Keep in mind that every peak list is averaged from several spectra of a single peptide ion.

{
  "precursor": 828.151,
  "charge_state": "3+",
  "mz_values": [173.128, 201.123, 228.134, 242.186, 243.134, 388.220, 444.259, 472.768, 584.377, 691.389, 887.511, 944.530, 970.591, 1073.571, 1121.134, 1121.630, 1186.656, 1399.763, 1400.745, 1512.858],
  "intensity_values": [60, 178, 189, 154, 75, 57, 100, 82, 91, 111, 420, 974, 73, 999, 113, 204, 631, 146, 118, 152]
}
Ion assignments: 173.128 [int(IS-CO)] | 201.123 [int(IS)] | 228.134 [int(LN)] | 242.186 [b(2)] | 243.134 [int(IE)] | 388.220 [y(4)] | 444.259 [y(8) 2+] | 472.768 [y(9) 2+] | 584.377 [b(6)] | 691.389 [y(6)] | 887.511 [y(8)] | 944.530 [y(9)] | 970.591 [b(10)] | 1073.571 [y(10)] | 1121.134 [y(22) 2+] | 1121.630 [y(22) 2+ M+1] | 1186.656 [y(11)] | 1399.763 [y(13)] | 1400.745 [y(13) M+1] | 1512.858 [y(14)]
Likeliest peptide: LKASAISVTVLNVIEGPVFRPGSK 0.90
Calculated monoisotopic mass: 2481.4319 Da; Bonds covered: 10 of 23; Protein's organism: Homo sapiens; Residues whose order the peaks leave open: L1-K2, A3-I6, S7-V10, N12-V13, P17-V18, F19-R20, P21-K24

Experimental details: Sample from Homo sapiens. MS2 fragmentation method: HCD.